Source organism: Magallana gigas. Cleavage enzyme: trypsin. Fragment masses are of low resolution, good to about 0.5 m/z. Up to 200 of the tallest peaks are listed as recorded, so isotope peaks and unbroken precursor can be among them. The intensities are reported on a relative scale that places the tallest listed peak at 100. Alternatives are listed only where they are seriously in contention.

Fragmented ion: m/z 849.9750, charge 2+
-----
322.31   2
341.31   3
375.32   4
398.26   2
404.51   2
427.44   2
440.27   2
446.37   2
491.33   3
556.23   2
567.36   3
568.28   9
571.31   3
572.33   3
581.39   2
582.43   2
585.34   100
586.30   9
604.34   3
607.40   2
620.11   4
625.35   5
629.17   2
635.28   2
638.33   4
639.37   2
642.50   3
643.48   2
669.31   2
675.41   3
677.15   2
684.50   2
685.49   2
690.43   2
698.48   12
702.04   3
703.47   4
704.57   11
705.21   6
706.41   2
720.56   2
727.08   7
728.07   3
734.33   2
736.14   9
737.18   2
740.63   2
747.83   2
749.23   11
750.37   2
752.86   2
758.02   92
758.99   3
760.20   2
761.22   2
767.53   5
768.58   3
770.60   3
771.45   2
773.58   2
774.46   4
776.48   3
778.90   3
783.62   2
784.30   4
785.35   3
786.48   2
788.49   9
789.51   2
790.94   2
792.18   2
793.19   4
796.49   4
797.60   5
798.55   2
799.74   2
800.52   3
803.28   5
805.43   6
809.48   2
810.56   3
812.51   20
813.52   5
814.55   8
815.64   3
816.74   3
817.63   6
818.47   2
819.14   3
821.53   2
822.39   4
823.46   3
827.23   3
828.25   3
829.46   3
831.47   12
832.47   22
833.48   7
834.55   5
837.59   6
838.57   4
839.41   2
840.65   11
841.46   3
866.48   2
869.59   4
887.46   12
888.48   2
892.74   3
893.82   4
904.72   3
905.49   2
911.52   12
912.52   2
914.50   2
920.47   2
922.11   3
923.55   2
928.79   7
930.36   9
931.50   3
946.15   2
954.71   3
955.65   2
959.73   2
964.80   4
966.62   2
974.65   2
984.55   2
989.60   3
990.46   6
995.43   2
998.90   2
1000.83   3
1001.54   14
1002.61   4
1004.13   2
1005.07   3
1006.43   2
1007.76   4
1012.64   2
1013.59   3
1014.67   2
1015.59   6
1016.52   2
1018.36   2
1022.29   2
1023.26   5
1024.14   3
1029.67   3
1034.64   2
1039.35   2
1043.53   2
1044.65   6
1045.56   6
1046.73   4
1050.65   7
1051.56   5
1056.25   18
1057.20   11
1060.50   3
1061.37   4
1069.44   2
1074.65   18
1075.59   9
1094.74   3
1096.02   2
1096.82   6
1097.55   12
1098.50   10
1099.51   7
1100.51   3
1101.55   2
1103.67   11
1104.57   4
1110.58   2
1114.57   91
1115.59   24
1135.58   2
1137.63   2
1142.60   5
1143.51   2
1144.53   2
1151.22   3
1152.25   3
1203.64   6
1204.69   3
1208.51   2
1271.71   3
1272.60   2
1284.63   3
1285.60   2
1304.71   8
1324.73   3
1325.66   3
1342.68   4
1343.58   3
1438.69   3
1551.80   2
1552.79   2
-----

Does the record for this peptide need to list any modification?
Modifications to report: none.

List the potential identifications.
ALPITEYVNIPINNK
How sure: 0.99

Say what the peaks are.
y5 = 585.34 | y6 = 698.48 | y7 = 812.51 | y8 = 911.52 | y9 = 1074.65 | y10 = 1203.64 | y11 = 1304.71 | y13²⁺ = 758.02 | y14²⁺ = 814.55 | b6 = 625.35 | b7 = 788.49 | b8 = 887.46 | b9 = 1001.54 | b10 = 1114.57 | b12 = 1324.73 | y5-H2O = 567.36 | y5-NH3 = 568.28 | b6-H2O = 607.40 | b9-NH3 = 984.55 | b10-NH3 = 1097.55 | y5 13C = 586.30 | b7 13C = 789.51 | y7 13C = 813.52 | b8 13C = 888.48 | y8 13C = 912.52 | b9 13C = 1002.61 | y9 13C = 1075.59 | b10-NH3 13C = 1098.50 | b10 13C = 1115.59 | y10 13C = 1204.69 | b12 13C = 1325.66